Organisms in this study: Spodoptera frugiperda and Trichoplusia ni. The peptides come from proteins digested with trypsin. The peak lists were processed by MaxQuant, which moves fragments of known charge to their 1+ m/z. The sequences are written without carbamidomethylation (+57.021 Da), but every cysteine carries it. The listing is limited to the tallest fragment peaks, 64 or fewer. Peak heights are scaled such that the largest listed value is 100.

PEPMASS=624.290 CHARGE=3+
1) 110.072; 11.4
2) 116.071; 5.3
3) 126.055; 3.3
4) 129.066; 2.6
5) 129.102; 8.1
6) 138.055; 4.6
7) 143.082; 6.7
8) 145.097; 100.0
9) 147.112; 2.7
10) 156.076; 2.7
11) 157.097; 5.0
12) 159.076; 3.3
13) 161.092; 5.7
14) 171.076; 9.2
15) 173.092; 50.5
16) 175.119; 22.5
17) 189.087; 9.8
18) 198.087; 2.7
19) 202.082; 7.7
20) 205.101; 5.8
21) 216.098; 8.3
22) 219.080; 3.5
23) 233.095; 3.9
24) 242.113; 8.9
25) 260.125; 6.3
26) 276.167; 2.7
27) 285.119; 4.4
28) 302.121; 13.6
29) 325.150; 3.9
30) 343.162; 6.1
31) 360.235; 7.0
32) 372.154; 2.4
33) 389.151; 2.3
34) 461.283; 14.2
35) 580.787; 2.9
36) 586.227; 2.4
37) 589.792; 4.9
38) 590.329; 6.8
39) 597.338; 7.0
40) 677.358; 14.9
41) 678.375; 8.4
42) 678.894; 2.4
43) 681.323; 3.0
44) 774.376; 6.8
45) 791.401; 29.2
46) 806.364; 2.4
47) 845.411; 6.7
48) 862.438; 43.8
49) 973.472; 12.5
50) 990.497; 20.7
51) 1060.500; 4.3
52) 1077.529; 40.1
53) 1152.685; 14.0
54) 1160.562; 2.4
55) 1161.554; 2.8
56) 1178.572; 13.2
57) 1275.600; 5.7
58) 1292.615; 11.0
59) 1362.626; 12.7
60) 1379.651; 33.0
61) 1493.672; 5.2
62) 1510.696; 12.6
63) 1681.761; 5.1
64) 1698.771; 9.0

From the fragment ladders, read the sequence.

Precursor m/z 624.290, charge 3+, neutral mass 1869.848 Da.

Starting from water plus a proton (19.018), the y series reads from the C-terminus:
y1 175.119: +156.101 = R
y3 360.235: +185.116 = possibly G + K (order not shown)
y4 461.283: +101.048 = T
y5 590.329: +129.046 = E
y6 677.358: +87.029 = S
y7 791.401: +114.043 = N
y8 862.438: +71.037 = A
y9 990.497: +128.059 = Q
y10 1077.529: +87.032 = S
y11 1178.572: +101.043 = T
y12 1292.615: +114.043 = N
y13 1379.651: +87.036 = S
y14 1510.696: +131.045 = M
y16 1698.771: +188.075 = possibly G + M, or S + T (order not shown)
From the final y ion to the full peptide (MH+): 172.08 = possibly A + T (order not shown)

b series | from N-terminus | start H+ (1.007):
b2 173.092: +172.085 = possibly A + T (order not shown)
b3 260.125: +87.033 = S

The complement of y 1510.696 lies 101.04 from b 260.125: T

So far the sequence reads [172.085]STMSNTSQANSET[185.116]R, with masses in place of the unread parts.

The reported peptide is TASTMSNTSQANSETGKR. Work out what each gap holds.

- TA: calculated 172.085, observed 172.085
- GK: calculated 185.116, observed 185.116
The whole peptide comes to 1869.849 Da, against 1869.848 measured.

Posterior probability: 99%
Assigned peaks:
145.097 a2
159.076 internal-AS
161.092 internal-ST-28
171.076 internal-ST-18
173.092 b2
175.119 y1
189.087 internal-ST
198.087 internal-NT-18
202.082 internal-SN
205.101 internal-TM-28
216.098 internal-NT
219.080 internal-MS
233.095 internal-TM
242.113 b3-18
260.125 b3
343.162 b4-18
360.235 y3
461.283 y4
580.787 y11-18(2+)
589.792 y11(2+)
590.329 y5
677.358 y6
681.323 y13-18(2+)
774.376 y7-17
791.401 y7
845.411 y8-17
862.438 y8
973.472 y9-17
990.497 y9
1060.500 y10-17
1077.529 y10
1160.562 y11-18
1161.554 y11-17
1178.572 y11
1275.600 y12-17
1292.615 y12
1362.626 y13-17
1379.651 y13
1493.672 y14-17
1510.696 y14
1698.771 y16